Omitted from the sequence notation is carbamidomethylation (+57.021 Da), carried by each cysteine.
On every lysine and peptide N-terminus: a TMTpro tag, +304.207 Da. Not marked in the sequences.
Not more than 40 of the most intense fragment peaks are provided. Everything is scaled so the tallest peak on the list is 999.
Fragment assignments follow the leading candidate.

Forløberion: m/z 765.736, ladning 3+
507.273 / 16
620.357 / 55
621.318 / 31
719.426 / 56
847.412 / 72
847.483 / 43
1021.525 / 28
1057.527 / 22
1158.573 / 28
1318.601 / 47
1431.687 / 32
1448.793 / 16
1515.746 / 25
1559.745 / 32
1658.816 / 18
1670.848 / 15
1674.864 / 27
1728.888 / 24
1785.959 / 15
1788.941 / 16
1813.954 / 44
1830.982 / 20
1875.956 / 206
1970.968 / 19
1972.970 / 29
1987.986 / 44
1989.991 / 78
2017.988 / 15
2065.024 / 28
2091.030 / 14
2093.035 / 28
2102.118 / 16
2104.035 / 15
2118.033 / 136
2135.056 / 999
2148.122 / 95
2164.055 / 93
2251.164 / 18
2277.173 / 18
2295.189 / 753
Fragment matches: b2 = 507.273, b3 = 620.357, y5 = 621.318, b4 = 719.426, y7 = 847.412, b5 = 847.483, b15-NH3++ = 1021.525, y9-NH3 = 1057.527, y10-NH3 = 1158.573, y11-NH3 = 1318.601, y12-NH3 = 1431.687, b10 = 1448.793, y13-NH3 = 1559.745, y14-NH3 = 1658.816, b13-NH3 = 1813.954, b13 = 1830.982, y16 = 1875.956, prec = 2295.189
Putative peptide: DSIVQLCTARPERPMAF - high, 99%
Calculated monoisotopic mass: 2294.1836 Da | Matched intensity: 46% | Measured neutral mass: 2294.186 Da

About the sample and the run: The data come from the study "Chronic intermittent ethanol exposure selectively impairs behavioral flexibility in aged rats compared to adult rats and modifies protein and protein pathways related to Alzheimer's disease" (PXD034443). This sample is of Rattus norvegicus origin. The sample: material: hippocampus; time: aged (70 weeks old at start); tmt mix: ethanol gavage and water gavage rats; fraction: 4. Protein cleavage by trypsin. The experiment used Q Exactive HF as its mass spectrometer.